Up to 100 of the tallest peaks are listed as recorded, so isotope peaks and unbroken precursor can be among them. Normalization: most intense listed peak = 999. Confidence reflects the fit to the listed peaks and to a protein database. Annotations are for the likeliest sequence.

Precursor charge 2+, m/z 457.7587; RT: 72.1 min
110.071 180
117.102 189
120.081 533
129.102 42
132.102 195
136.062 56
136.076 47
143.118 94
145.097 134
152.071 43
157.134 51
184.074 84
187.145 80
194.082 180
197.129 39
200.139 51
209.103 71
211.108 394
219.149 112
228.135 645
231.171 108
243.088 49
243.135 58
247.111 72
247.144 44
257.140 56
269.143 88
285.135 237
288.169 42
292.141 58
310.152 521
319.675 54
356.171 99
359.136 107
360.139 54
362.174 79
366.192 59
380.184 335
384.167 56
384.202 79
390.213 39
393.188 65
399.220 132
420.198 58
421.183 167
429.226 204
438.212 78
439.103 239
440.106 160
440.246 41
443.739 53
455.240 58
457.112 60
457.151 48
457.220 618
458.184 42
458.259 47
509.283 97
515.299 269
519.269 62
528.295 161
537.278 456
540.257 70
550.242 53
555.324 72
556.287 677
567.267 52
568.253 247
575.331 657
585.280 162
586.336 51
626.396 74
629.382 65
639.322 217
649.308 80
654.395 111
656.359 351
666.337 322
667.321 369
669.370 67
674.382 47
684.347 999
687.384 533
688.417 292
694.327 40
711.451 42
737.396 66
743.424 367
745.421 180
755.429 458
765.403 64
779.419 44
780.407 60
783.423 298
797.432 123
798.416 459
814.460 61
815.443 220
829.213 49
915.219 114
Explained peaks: y_1 +L = 132.102, y_2 +V = 231.171, y_4 +HF = 515.299, y_5 +A = 586.336, y_6 +T = 687.384, y_7 +Q = 815.443, b_2 +VQ = 228.135, b_5 +TAH = 537.278, b_5++ = 269.143, b_6 +F = 684.347, b_7 +V = 783.423, y_6-H2O = 669.370, y_7-H2O = 797.432, y_7-NH3 = 798.416, y_7-H2O++ = 399.220, b_2-NH3 = 211.108, b_5-H2O = 519.269, b_6-H2O = 666.337, b_6-NH3 = 667.321, b_7-H2O = 765.403, a_2 = 200.139, a_5 = 509.283, int(AH) = 209.103, int(FV-CO) = 219.149, int(FV) = 247.144, int(HF-CO) = 257.140, int(HF) = 285.135, int(TAH-H2O) = 292.141, int(TAH) = 310.152, int(AHF) = 356.171, int(HFV) = 384.202, int(QTAH) = 438.212, int(AHFV) = 455.240, int(TAHF) = 457.220, Imm-H = 110.071, Imm-F = 120.081
Ranked matches: {"VQTAHFVL": "99%"}
PTMs: none
Chemical formula: C43H67N11O11
Calculated monoisotopic mass: 913.5022 Da
Precursor mass error: +0.8 ppm
Share of listed intensity explained: 52%
Stretches of unproven order: none

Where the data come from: The sample derives from Homo sapiens. Sample conditions: material: primary tumor tissue (colon); clinical group: colorectal adenocarcinoma; extract: HLA class I peptides (W6/32 immunoprecipitation). Which protease was used? None; the peptides were measured undigested. Mass spectrometer: Orbitrap Ascend.